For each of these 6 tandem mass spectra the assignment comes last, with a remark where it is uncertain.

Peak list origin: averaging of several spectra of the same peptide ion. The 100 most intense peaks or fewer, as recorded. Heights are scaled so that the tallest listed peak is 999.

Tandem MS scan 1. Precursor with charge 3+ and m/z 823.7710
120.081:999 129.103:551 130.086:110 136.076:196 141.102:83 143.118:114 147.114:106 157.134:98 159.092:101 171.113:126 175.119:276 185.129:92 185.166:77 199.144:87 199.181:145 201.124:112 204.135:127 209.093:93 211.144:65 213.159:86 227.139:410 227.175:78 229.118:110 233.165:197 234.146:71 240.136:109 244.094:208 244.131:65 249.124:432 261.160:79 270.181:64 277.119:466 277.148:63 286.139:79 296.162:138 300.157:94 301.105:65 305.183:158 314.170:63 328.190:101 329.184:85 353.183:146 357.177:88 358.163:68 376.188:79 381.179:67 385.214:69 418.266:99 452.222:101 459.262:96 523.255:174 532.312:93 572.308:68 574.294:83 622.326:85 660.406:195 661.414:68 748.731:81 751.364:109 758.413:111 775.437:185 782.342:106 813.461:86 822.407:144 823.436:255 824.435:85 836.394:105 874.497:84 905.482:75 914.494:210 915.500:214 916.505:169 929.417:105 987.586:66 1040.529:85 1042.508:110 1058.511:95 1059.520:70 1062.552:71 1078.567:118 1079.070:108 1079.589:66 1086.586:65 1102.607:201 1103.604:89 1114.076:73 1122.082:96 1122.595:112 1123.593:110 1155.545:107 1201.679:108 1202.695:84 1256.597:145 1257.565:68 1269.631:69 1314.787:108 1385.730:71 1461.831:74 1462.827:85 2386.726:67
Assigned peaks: 147.114 [y1]; 204.135 [y2]; 305.183 [y3]; 418.266 [y4]; 532.312 [y5]; 660.406 [y6]; 775.437 [y7]; 874.497 [y8]; 987.586 [y9]; 1102.607 [y10]; 1201.679 [y11]; 1314.787 [y12]; 1461.831 [y13]; 1078.567 [y20++]; 1122.082 [y21++]; 227.139 [b2]; 314.170 [b3]; 1155.545 [b11]; 129.103 [y1-H2O]; 130.086 [y1-NH3]; 201.124 [y4-NH3++]; 758.413 [y7-NH3]; 296.162 [b3-H2O]; 353.183 [b4-H2O]; 199.144 [a2]; 244.131 [int VSG]; 328.190 [int LVD]; 329.184 [int NLT]; 120.081 [imm. F]; 661.414 [y6 isotope]; 1079.070 [y20++ isotope]; 1079.589 [y20++ 2nd isotope]; 1103.604 [y10 isotope]; 1122.595 [y21++ isotope]; 1202.695 [y11 isotope]; 1462.827 [y13 isotope]
Candidate: (fo)-VVSGGTDNHLFLVDLVDKNLTGK
Probability: 98%
Modified residues: formylation on the N-terminus
Calculated mass: 2468.2911 Da
Intensity explained: 42%

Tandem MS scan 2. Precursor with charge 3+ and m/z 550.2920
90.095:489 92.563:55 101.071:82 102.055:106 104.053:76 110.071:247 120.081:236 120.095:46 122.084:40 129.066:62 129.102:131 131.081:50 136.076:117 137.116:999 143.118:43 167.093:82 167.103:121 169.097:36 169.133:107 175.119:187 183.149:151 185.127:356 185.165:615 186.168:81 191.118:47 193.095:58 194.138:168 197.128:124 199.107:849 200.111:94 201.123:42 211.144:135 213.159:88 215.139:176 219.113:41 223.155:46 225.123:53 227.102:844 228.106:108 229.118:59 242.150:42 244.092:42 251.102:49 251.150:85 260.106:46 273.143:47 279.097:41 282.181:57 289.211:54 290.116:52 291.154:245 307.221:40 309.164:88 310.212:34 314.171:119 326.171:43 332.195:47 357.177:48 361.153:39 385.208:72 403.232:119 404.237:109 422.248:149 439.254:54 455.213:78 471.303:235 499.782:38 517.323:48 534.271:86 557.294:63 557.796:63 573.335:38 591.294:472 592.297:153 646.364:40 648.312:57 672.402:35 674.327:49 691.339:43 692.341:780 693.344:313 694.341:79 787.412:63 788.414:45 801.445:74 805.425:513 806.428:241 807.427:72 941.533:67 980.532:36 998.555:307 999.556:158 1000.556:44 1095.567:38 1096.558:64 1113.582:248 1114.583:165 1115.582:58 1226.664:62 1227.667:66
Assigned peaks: 213.159 [b2]; 310.212 [b3]; 439.254 [b4]; 185.165 [a2]; 102.055 [imm. E]; 104.053 [imm. M]; 120.081 [imm. F]; 186.168 [a2 isotope]
Candidate: VLPELN(deam)GK(deam)LTGMAFR(cit)
Probability: 60%
Also possible: another sequence or form 40%

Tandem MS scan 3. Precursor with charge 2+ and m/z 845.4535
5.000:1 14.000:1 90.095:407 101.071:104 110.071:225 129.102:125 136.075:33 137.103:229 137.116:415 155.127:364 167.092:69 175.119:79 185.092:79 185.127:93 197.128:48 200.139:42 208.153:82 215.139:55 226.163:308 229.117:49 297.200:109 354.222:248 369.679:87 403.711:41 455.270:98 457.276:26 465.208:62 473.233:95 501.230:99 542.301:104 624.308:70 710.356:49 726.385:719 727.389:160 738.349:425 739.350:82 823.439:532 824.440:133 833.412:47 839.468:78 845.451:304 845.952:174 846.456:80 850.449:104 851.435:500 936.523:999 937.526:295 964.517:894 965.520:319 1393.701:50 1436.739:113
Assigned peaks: 155.127 [y1]; 226.163 [y2]; 297.200 [y3]; 354.222 [y4]; 455.270 [y5]; 542.301 [y6]; 726.385 [y8]; 839.468 [y9]; 624.308 [b7]; 738.349 [b8]; 851.435 [b9]; 964.517 [b10]; 1393.701 [b15]; 137.116 [y1-H2O]; 208.153 [y2-H2O]; 710.356 [a8]; 823.439 [a9]; 936.523 [a10]; 845.451 [precursor++]; 185.092 [int PS]; 501.230 [int PSSTGA]; 101.071 [imm. Q]; 727.389 [y8 isotope]; 739.350 [b8 isotope]; 824.440 [a9 isotope]; 845.952 [precursor++ isotope]; 846.456 [precursor++ 2nd isotope]; 937.526 [a10 isotope]; 965.520 [b10 isotope]
Candidate: GGR(+10)GASQNIIPSSTGAAK(+8)
Probability: 99%
Modified residues: a heavy SILAC label on R3 and a heavy SILAC label on K18
Calculated mass: 1688.8925 Da
Intensity explained: 79%

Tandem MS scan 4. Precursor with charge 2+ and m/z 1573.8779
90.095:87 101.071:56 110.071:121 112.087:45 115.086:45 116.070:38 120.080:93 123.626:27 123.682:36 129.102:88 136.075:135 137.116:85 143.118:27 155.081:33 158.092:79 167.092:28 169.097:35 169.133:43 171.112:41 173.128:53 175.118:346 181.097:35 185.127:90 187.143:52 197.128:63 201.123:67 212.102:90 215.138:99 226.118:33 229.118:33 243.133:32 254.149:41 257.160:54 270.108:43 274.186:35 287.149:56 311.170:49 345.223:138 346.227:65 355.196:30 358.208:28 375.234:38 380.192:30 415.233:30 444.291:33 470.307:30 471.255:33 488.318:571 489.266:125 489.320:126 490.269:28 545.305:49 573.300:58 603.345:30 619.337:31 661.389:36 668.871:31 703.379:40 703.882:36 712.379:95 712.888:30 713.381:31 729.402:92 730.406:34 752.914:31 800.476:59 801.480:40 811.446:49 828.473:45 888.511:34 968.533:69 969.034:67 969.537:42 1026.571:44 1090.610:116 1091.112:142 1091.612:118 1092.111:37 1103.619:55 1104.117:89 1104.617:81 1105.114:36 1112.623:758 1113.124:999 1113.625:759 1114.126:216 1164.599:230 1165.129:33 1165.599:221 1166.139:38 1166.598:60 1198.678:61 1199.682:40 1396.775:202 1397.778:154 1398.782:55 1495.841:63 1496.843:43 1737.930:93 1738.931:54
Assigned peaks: 175.118 [y1]; 274.186 [y2]; 375.234 [y3]; 488.318 [y4]; 603.345 [y5]; 888.511 [y8]; 1198.678 [y11]; 1396.775 [y13]; 158.092 [y1-NH3]; 257.160 [y2-NH3]; 358.208 [y3-NH3]; 470.307 [y4-H2O]; 1165.129 [b22-NH3++]; 169.133 [int VP-CO]; 173.128 [int TV-CO]; 187.143 [int LT-CO]; 197.128 [int VP]; 201.123 [int TV]; 212.102 [int PN]; 215.138 [int LT]; 229.118 [int DL]; 243.133 [int EL]; 311.170 [int PNV]; 112.087 [imm. R-NH3]; 120.080 [imm. F]; 489.320 [y4 isotope]; 1199.682 [y11 isotope]; 1397.778 [y13 isotope]; 1398.782 [y13 2nd isotope]
Candidate: VLPELNGK(+8)LTGM(ox)AFRVPTPNVSVVDLTVR
Probability: 90%
Modified residues: a heavy SILAC label on K8 and oxidation on M12
Calculated mass: 3145.7413 Da
Intensity explained: 28%

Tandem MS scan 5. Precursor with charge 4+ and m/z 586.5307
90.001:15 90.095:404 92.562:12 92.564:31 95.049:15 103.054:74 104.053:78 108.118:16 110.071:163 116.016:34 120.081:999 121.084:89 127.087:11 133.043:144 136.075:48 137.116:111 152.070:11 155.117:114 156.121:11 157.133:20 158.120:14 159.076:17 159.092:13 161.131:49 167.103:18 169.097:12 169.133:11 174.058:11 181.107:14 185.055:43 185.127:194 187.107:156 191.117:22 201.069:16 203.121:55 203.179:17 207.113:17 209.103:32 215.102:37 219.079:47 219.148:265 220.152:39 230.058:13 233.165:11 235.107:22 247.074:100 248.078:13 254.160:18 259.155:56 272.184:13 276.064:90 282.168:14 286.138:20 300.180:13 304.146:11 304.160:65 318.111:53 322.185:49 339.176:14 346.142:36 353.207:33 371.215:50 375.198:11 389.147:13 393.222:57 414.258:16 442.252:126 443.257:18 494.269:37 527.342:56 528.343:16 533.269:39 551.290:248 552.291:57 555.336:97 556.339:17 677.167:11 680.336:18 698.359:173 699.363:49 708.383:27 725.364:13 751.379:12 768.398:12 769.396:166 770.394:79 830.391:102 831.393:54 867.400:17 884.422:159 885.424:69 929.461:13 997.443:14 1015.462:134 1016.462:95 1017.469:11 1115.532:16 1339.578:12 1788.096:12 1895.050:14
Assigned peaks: 318.111 [int CDV]; 104.053 [imm. M]; 110.071 [imm. H]; 120.081 [imm. F]; 136.075 [imm. Y]; 121.084 [imm. F isotope]
Candidate: K(cam)YAALCDVFVM(cam)DAFGTAH(cam)R(cam)
Probability: 25%
Also possible: K(cam)YAALCD(cam)VFVM(cam)DAFGTAHR(cam) 5%; K(cam)YAALCDVFVM(cam)D(cam)AFGTAHR(cam) 5%; (cam)-KYAALCDVFVM(cam)DAFGTAH(cam)R(cam) 5%; another sequence or form 60%
The peaks do not settle the modification site.

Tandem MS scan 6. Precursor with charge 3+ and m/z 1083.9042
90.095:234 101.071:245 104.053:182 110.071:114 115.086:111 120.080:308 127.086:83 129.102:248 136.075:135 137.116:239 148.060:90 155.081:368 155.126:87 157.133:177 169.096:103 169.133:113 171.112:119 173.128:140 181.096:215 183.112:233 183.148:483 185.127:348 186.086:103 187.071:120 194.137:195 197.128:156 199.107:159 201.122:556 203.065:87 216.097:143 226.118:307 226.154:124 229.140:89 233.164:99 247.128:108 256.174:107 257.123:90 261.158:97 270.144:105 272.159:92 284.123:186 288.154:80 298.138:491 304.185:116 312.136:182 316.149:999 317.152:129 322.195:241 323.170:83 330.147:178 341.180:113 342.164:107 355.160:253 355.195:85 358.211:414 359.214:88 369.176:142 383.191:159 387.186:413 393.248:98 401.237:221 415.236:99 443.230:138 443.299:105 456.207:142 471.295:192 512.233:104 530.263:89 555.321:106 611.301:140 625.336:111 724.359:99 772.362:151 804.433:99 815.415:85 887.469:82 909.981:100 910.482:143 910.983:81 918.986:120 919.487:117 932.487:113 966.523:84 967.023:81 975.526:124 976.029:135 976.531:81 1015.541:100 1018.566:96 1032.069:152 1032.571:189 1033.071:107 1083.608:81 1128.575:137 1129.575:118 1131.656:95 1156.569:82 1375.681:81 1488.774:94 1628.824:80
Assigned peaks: 155.126 [y1]; 256.174 [y2]; 555.321 [y5]; 1375.681 [y12]; 1628.824 [y15]; 137.116 [y1-H2O]; 804.433 [b9-H2O]; 1488.774 [b28-H2O++]; 101.071 [imm. Q]; 110.071 [imm. H]
Candidate: GGHSGVTILPLLS(hex)QVPGVSFTEQEVADLTK(+8)
Probability: 60%
Also possible: another sequence or form 40%

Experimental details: The material is from Escherichia coli. The fragmentation method was HCD.